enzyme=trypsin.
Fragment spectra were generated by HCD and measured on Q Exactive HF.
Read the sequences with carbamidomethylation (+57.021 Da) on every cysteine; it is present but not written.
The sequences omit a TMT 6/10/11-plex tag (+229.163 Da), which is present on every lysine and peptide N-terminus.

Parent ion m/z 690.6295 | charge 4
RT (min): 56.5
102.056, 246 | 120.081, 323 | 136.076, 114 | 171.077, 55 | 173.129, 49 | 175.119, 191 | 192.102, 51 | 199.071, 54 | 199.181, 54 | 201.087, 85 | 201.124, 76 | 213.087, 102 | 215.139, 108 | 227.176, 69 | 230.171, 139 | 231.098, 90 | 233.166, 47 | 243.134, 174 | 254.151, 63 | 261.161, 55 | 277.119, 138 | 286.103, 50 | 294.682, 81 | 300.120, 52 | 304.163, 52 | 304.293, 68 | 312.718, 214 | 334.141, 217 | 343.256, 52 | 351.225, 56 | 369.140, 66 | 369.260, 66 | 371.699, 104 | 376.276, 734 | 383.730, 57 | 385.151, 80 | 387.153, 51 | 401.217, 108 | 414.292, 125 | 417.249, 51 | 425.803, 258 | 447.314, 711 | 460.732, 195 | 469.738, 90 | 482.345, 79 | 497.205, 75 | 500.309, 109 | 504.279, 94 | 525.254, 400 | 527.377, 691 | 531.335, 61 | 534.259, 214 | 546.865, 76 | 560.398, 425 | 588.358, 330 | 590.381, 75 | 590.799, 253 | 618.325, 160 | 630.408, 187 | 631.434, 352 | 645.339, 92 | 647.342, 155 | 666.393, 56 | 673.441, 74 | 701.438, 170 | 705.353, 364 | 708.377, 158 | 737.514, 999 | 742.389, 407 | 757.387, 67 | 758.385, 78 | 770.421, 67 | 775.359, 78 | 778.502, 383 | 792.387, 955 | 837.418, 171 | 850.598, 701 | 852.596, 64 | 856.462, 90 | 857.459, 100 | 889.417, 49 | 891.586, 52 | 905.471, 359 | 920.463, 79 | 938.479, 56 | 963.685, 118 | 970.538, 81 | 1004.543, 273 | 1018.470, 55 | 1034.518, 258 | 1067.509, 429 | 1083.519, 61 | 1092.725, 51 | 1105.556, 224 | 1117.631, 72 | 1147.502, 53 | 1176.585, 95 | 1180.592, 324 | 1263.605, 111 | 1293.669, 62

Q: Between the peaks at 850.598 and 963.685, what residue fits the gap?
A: Observed 113.087, residue mass 113.084, matched to leucine or isoleucine (L/I).

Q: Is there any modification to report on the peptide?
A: No reportable modification.

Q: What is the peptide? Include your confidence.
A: ALLPLLLESSTESAAEISSNSLER, probability 0.99

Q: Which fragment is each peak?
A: 102.056: imm(E) | 175.119: y1 | 230.171: cleaved tag | 304.163: y2 | 414.292: b2 | 417.249: y3 | 504.279: y4 | 527.377: b3 | 618.325: y5 | 705.353: y6 | 737.514: b5 | 775.359: y7-NH3 | 792.387: y7 | 850.598: b6 | 905.471: y8 | 963.685: b7 | 1034.518: y9 | 1092.725: b8 | 1105.556: y10 | 1176.585: y11

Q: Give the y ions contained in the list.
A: y1, y2, y3, y4, y5, y6, y7, y8, y9, y10 and y11.

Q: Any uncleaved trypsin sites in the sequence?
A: Zero.

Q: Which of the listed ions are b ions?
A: b2, b3, b5, b6, b7 and b8.